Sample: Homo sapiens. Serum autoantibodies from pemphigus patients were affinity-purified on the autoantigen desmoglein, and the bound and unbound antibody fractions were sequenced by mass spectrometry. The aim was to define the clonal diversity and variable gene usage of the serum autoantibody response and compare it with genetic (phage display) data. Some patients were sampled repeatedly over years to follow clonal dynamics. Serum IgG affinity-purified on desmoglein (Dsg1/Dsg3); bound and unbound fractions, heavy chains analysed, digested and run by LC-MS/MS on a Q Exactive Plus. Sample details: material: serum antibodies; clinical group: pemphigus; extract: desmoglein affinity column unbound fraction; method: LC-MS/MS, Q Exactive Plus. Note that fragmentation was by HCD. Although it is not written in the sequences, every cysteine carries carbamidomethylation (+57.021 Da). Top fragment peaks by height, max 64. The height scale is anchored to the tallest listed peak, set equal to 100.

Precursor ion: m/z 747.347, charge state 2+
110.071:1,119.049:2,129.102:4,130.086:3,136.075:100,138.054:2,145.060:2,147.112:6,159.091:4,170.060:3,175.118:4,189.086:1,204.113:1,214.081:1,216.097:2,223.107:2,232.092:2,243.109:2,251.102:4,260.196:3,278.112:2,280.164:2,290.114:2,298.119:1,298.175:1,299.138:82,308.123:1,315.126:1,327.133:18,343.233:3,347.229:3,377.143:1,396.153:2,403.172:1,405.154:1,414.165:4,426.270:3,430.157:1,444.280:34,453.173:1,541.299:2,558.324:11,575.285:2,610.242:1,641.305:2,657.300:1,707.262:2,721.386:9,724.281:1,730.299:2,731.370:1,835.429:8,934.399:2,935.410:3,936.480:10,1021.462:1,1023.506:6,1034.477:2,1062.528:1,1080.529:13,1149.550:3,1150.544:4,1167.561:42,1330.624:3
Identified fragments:
m/z 147.112: y1
m/z 260.196: y2
m/z 347.229: y3
m/z 444.280: y4
m/z 558.324: y5
m/z 721.386: y6
m/z 835.429: y7
m/z 936.480: y8
m/z 1023.506: y9
m/z 1080.529: y10
m/z 1167.561: y11
m/z 1330.624: y12
m/z 327.133: b2
m/z 414.165: b3
m/z 129.102: y1-H2O
m/z 130.086: y1-NH3
m/z 426.270: y4-H2O
m/z 541.299: y5-NH3
m/z 1062.528: y10-H2O
m/z 1149.550: y11-H2O
m/z 1150.544: y11-NH3
m/z 657.300: y12-NH3++
m/z 396.153: b3-H2O
m/z 453.173: b4-H2O
m/z 299.138: a2
m/z 145.060: SG internal
m/z 189.086: ST internal
m/z 214.081: SGS-H2O internal
m/z 216.097: TN internal
m/z 223.107: YS-CO internal
m/z 232.092: SGS internal
m/z 251.102: YS internal
m/z 278.112: NY internal
m/z 280.164: PSL-H2O internal
m/z 290.114: YSG-H2O internal
m/z 298.175: PSL internal
m/z 308.123: YSG internal
m/z 136.075: immonium Y
Assignment: YYSGSTNYNPSLK 0.99
Modified residues: none | Monoisotopic mass: 1492.6834 Da | Bonds covered: 12 of 12 | Observed mass: 1492.679 Da